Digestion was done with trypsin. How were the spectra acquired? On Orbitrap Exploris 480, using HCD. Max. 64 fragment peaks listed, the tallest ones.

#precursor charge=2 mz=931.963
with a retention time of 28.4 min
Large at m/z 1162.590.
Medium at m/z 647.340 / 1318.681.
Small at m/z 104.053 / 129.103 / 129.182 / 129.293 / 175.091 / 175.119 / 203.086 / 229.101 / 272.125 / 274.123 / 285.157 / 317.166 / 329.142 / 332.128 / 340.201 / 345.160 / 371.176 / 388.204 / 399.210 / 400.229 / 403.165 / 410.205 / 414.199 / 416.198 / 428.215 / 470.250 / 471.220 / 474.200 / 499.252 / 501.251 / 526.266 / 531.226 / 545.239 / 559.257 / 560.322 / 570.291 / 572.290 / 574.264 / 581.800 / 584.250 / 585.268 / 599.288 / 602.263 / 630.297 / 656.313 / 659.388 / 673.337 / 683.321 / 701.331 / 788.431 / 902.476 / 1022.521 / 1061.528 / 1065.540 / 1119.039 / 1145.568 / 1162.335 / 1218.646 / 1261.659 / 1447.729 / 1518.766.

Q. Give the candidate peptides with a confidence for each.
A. AAMAAEGVPYNEVGNLTR
Match confidence: very high

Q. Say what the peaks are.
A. 104.053 -> immonium M; 175.091 -> int(AM-CO); 175.119 -> y1; 203.086 -> int(AM); 272.125 -> int(AAE); 274.123 -> b3; 285.157 -> int(GNL); 317.166 -> a4; 345.160 -> b4; 388.204 -> a5; 403.165 -> int(MAAE); 416.198 -> b5; 545.239 -> b6; 560.322 -> y5; 574.264 -> a7; 581.800 -> y10 2+; 584.250 -> b7-H2O; 602.263 -> b7; 659.388 -> y6; 673.337 -> a8; 683.321 -> b8-H2O; 701.331 -> b8; 788.431 -> y7; 902.476 -> y8; 1065.540 -> y9; 1145.568 -> y10-NH3; 1162.590 -> y10; 1261.659 -> y11; 1318.681 -> y12; 1447.729 -> y13; 1518.766 -> y14